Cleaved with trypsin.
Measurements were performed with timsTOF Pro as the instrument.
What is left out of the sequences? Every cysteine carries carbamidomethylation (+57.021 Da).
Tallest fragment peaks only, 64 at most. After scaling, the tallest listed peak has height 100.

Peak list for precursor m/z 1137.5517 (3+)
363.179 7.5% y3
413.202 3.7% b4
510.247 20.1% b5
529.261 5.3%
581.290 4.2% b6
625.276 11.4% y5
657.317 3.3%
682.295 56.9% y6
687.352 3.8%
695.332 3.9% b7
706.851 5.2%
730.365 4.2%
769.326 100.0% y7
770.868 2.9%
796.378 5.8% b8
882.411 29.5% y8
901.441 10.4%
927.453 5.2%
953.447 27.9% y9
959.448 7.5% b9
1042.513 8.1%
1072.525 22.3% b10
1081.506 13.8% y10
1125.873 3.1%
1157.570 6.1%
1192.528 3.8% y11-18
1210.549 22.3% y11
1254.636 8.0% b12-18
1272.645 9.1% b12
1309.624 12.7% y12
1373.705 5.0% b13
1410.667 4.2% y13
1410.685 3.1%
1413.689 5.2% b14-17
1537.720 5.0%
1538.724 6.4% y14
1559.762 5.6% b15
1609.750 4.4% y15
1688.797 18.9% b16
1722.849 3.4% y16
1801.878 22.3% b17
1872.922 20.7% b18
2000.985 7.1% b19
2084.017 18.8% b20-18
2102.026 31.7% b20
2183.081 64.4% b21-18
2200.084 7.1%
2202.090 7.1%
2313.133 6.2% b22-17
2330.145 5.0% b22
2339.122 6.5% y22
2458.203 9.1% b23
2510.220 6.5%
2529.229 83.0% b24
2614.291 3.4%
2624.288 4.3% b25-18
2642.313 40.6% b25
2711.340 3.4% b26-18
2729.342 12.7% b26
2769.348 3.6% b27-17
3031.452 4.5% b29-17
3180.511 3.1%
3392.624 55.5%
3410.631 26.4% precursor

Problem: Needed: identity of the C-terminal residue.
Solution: Arginine, written R.

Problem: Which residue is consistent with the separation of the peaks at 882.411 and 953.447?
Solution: The gap comes to 71.036. The residue that fits is alanine (A), residue mass 71.037.

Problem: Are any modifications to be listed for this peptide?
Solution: No, there is none to report.

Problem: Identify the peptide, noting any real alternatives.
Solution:
1. VPDTPANTYISITGEEIAQTVEQAISGDFMGR: 85%
2. PVDTPANTYISITGEEIAQTVEQAISGDFMGR: 10%
Two adjacent residues could be the other way round.

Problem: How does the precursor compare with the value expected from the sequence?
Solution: Using the theoretical m/z of 1137.5522, one obtains an error of -0.4 ppm.

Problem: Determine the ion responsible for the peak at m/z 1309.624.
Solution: The peak at m/z 1309.624 is assigned to y12, which represents the last 12 residues (VEQAISGDFMGR), charge 1+.

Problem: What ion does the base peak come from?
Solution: m/z 769.326 is assigned as y7, that is, the last 7 residues (SGDFMGR), charge 1+.